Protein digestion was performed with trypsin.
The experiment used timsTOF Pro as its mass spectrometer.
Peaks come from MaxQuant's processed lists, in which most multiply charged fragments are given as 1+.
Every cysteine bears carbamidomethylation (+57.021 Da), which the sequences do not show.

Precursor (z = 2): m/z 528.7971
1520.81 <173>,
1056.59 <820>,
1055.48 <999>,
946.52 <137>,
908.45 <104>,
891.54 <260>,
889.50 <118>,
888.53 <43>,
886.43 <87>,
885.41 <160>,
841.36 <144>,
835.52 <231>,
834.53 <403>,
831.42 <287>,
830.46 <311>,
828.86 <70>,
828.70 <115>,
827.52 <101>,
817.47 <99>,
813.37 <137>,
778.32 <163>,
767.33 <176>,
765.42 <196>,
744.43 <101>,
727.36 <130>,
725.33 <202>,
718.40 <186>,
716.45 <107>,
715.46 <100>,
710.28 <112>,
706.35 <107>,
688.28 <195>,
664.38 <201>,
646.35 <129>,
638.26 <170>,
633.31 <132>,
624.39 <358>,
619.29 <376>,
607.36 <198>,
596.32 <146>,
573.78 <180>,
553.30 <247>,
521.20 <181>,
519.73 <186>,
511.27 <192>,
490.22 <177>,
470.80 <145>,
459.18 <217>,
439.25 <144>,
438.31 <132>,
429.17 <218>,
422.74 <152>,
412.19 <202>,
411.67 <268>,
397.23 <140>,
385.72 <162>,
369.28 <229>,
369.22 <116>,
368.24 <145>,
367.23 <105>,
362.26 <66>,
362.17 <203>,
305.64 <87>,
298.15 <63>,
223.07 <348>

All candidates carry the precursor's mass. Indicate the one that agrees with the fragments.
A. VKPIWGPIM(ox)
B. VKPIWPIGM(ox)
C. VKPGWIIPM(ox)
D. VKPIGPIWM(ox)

B, VKPIWPIGM(ox). In terms of matched b and y ions, the counts are 4 for A, 6 for B, 1 for C and 3 for D.

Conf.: high
Ion assignments: y2 (223.07), y4-CH4SO (369.22), b4 (438.31), b5-NH3 (607.36), y5 (619.29), b5 (624.39), b7 (834.53), b8 (891.54), precursor (1056.59)